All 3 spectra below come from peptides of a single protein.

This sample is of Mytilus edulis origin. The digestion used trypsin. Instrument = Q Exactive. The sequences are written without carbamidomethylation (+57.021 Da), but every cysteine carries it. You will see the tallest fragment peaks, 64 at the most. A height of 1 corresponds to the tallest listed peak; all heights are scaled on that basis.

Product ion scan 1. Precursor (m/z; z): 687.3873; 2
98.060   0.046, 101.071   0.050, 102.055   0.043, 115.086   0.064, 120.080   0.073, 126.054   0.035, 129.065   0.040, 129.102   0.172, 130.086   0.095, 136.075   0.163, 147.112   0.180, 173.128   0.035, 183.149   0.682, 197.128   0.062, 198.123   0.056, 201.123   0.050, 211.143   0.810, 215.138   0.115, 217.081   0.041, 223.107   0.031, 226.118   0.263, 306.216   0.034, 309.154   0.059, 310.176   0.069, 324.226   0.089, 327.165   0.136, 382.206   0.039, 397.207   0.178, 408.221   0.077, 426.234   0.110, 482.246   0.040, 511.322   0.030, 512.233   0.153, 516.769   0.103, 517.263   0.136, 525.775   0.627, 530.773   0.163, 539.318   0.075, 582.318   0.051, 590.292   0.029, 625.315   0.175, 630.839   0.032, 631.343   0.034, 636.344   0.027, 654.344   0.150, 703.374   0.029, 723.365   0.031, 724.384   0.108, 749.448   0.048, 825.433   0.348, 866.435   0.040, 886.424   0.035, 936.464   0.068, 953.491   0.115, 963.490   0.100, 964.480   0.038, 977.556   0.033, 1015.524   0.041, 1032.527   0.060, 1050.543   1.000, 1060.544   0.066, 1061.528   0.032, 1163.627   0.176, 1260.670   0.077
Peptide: IPLPQTVIDSYK
Estimated confidence: confident, 99%
Identified fragments:
101.071 → Imm-Q
129.102 → y1-H2O
130.086 → y1-NH3
136.075 → Imm-Y
147.112 → y1
173.128 → internal TV-CO
183.149 → a2
198.123 → internal PQ-CO
201.123 → internal TV
211.143 → b2
226.118 → internal PQ
306.216 → b3-H2O
309.154 → internal PQT-H2O
310.176 → y2
324.226 → b3
327.165 → internal PQT
397.207 → y3
426.234 → internal PQTV
512.233 → y4
516.769 → y9-H2O 2+
517.263 → y9-NH3 2+
525.775 → y9 2+
539.318 → internal PQTVI
582.318 → y10 2+
625.315 → y5
630.839 → y11 2+
631.343 → y11 2+ isotope
654.344 → internal PQTVID
724.384 → y6
749.448 → b7
825.433 → y7
936.464 → y8-NH3
953.491 → y8
977.556 → b9
1032.527 → y9-H2O
1050.543 → y9
1163.627 → y10
1260.670 → y11

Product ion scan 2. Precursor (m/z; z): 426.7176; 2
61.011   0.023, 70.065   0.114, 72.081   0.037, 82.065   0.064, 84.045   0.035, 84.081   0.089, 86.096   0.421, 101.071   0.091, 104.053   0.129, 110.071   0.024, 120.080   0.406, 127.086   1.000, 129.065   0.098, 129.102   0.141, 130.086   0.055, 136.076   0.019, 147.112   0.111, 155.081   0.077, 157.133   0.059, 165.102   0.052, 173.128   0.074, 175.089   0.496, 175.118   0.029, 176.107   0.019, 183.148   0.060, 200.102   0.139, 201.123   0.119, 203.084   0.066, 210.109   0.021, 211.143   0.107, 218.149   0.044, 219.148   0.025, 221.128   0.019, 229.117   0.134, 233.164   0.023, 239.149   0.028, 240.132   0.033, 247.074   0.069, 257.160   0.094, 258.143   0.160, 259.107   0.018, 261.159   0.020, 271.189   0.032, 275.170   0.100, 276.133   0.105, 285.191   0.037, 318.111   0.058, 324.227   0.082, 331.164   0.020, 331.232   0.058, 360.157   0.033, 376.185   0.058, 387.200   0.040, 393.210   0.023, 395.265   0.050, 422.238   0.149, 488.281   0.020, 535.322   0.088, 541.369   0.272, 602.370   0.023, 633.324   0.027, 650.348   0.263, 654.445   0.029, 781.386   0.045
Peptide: AMDLFQK
Estimated confidence: confident, 99%
Identified fragments:
84.045 → Imm-Q-NH3
84.081 → Imm-K-NH3
86.096 → Imm-L/I
101.071 → Imm-Q
104.053 → Imm-M
120.080 → Imm-F
129.102 → y1-H2O
130.086 → y1-NH3
147.112 → y1
175.089 → a2
203.084 → b2
257.160 → y2-H2O
258.143 → y2-NH3
275.170 → y2
318.111 → b3
360.157 → internal MDL
376.185 → internal DLF
422.238 → y3
535.322 → y4
633.324 → y5-NH3
650.348 → y5
781.386 → y6

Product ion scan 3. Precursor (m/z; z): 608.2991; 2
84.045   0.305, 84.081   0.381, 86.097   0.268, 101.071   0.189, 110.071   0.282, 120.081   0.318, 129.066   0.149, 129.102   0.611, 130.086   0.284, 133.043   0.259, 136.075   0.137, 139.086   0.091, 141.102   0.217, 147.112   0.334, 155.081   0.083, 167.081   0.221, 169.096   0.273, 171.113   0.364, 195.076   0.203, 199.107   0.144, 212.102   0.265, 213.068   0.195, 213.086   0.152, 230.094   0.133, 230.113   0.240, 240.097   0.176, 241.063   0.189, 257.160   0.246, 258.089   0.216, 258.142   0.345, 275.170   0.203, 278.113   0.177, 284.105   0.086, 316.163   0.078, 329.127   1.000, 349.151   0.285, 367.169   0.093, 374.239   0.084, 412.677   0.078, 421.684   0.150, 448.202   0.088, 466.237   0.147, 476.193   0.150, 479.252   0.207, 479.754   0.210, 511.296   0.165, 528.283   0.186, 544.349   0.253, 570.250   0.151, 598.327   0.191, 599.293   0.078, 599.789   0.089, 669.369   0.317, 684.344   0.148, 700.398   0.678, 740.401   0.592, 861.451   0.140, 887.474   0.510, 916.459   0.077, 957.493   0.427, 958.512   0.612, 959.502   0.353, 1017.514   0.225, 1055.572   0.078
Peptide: CPAFAASHVQK
Estimated confidence: confident, 99%
Identified fragments:
84.045 → Imm-Q-NH3
84.081 → Imm-K-NH3
101.071 → Imm-Q
110.071 → Imm-H
120.081 → Imm-F
129.102 → y1-H2O
130.086 → y1-NH3
133.043 → a1
141.102 → internal PA-CO
147.112 → y1
169.096 → internal PA
212.102 → internal AAS-H2O
230.094 → a2
230.113 → internal AAS
257.160 → y2-H2O
258.089 → b2
258.142 → y2-NH3
275.170 → y2
316.163 → internal PAF
329.127 → b3
367.169 → internal AASH
374.239 → y3
412.677 → b8-H2O 2+
421.684 → b8 2+
448.202 → a4
476.193 → b4
479.754 → y9 2+
511.296 → y4
528.283 → y10 2+
598.327 → y5
599.293 → parent-H2O 2+
599.789 → parent-NH3 2+
669.369 → y6
740.401 → y7
887.474 → y8
958.512 → y9
1055.572 → y10

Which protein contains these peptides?
TOM70 (MEDL_47687, A0A8S3U2T2).

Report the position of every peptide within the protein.
CPAFAASHVQK (227-237), IPLPQTVIDSYK (256-267), AMDLFQK (365-371).

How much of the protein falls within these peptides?
7% of the protein: 30 of 415 residues.